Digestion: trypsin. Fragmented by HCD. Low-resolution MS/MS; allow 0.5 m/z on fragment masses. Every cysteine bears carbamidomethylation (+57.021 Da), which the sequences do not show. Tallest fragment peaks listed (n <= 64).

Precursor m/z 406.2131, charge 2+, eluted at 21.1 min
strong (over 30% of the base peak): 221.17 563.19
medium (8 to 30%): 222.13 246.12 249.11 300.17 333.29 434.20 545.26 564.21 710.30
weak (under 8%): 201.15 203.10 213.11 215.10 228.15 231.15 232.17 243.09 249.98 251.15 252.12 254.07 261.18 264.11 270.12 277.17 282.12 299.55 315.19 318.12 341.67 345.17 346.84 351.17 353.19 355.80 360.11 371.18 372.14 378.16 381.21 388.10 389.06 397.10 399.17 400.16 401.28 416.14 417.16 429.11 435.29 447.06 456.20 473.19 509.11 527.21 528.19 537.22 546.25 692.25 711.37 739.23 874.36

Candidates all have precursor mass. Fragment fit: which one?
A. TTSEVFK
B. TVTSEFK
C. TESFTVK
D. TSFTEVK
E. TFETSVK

E fits best. Matched ions (b and y): 4 for A, 4 for B, 6 for C, 3 for D and 9 for E.

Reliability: secure, 99%
Ion assignments:
y2+: 246.12
y3+: 333.29
y4+: 434.20
y5+: 563.19
y5++: 282.12
y6+: 710.30
y6++: 355.80
b2+: 249.11
b3+: 378.16
y3-H2O+: 315.19
y5-H2O+: 545.26
b2-H2O+: 231.15
a2+: 221.17
y4+ isotope: 435.29
y5+ isotope: 564.21
y6+ isotope: 711.37